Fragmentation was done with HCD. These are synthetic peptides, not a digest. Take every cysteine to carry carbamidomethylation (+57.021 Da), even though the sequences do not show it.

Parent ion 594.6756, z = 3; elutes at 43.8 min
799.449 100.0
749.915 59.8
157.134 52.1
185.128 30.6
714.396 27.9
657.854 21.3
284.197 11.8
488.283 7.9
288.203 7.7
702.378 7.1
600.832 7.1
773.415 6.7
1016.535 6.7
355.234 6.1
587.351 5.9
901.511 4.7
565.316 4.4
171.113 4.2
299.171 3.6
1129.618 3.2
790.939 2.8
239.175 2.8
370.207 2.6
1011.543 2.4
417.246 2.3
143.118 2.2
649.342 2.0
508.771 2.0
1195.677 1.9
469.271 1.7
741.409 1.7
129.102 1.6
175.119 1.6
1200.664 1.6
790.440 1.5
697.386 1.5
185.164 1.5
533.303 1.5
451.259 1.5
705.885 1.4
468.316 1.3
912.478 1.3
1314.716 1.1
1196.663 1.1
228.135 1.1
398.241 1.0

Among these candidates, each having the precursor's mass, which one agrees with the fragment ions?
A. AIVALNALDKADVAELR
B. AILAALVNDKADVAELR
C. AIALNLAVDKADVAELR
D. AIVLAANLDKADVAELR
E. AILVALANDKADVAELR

A fits best.

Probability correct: 99%
Peak assignments:
175.12 y1
288.20 y2
417.25 y3
488.28 y4
587.35 y5
702.38 y6
773.42 y7
901.51 y8
451.26 y8^2+
1016.54 y9
508.77 y9^2+
1129.62 y10
565.32 y10^2+
1200.66 y11
600.83 y11^2+
657.85 y12^2+
714.40 y13^2+
749.92 y14^2+
799.45 y15^2+
533.30 y15^3+
185.13 b2
284.20 b3
355.23 b4
468.32 b5
1195.68 b12
649.34 y12-NH3^2+
705.89 y13-NH3^2+
741.41 y14-NH3^2+
790.44 y15-H2O^2+
790.94 y15-NH3^2+
157.13 a2
143.12 internal VA-CO
171.11 internal VA
228.14 internal LN
299.17 internal ALN
370.21 internal ALNA
398.24 internal VALN